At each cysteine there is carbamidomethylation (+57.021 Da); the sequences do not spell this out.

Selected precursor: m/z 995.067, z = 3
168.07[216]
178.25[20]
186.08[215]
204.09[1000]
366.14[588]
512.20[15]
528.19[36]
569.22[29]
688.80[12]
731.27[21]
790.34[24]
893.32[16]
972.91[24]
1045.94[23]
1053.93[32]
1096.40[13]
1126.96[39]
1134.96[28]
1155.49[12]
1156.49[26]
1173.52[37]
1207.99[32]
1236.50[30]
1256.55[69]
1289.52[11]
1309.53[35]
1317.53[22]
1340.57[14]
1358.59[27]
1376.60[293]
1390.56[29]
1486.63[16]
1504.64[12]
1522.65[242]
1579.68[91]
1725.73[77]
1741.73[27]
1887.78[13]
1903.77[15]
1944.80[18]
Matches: no confident match

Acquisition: Biological source: Homo sapiens. Protease: trypsin. Fragmentation: HCD; instrument: Orbitrap Fusion Lumos.